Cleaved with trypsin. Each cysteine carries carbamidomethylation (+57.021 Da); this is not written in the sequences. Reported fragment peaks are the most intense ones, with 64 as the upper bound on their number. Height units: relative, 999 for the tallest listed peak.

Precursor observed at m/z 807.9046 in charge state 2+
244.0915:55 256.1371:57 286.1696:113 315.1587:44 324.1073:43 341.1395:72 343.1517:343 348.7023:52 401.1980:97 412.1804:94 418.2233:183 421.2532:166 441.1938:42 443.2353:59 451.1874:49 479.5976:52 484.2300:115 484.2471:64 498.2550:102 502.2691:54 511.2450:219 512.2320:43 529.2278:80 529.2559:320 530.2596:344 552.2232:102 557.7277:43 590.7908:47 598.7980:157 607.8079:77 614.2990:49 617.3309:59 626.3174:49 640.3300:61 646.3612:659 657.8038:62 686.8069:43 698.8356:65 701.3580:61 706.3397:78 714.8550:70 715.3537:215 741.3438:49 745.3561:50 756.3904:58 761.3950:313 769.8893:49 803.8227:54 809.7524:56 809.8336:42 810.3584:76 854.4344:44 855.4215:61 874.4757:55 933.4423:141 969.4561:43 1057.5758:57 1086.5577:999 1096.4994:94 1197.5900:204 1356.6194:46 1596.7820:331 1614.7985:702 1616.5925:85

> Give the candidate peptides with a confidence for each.
- SVVDQPDLDPQFVR (confidence 0.99)

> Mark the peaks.
y9 (1086.5577); parent (1614.7985); y5 (646.3612); b5 (529.2559); y6 (761.3950); b5-H2O (511.2450); y10-NH3 (1197.5900); y3 (421.2532); y10-H2O 2+ (598.7980); b4 (401.1980); y12-NH3 2+ (706.3397); y10 2+ (607.8079); y12 2+ (714.8550); int(DQ) (244.0915); y7 (874.4757); b6 (626.3174); b7 (741.3438); b8 (854.4344); b5-NH3 (512.2320); b9 (969.4561); int(PDLD) (441.1938)

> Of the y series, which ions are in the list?
y3, y5, y6, y7, y9, y10 and y12.